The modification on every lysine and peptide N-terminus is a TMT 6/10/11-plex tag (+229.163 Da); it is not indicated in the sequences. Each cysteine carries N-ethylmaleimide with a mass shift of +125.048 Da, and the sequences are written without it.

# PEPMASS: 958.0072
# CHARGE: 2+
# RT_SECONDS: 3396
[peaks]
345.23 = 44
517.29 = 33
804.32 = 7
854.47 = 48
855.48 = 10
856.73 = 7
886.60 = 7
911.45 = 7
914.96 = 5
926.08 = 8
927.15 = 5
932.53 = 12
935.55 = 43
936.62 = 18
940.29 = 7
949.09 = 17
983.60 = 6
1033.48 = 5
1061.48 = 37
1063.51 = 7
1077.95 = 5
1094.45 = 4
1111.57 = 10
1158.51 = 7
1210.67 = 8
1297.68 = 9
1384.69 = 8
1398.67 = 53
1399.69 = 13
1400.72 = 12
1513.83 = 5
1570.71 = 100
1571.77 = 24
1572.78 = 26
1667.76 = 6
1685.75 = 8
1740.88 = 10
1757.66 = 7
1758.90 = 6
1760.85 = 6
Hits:
  N(deam)GDTSVQEPLLNLER (confidence 0.98)
Modifications: deamidation on N1
Share of listed intensity explained: 71%
Bonds covered: 11 of 14
Protein: Small ribosomal subunit protein mS34 (Mrps34, Q9JIK9)
Residues: 181-195
Organism: Mus musculus
Measured neutral mass: 1914.000 Da
Fragment assignments: b1 at 345.23 | b3 at 517.29 | b6 at 804.32 | y7 at 854.47 | y7 isotope at 855.48 | b7 at 932.53 | prec-H2O 2+ at 949.09 | y8 at 983.60 | a8 at 1033.48 | b8 at 1061.48 | y9-NH3 at 1094.45 | y9 at 1111.57 | b9 at 1158.51 | y10 at 1210.67 | y11 at 1297.68 | b11 at 1384.69 | y12 at 1398.67 | y12 isotope at 1399.69 | y13 at 1513.83 | y14 at 1570.71 | y14 isotope at 1571.77 | b14 at 1740.88

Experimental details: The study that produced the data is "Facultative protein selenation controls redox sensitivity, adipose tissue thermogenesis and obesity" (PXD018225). Derived from Mus musculus. The digest was prepared with trypsin. Instrument = LTQ Orbitrap Velos; fragmentation = CID. The fragment scans are low resolution (about ±0.5 m/z).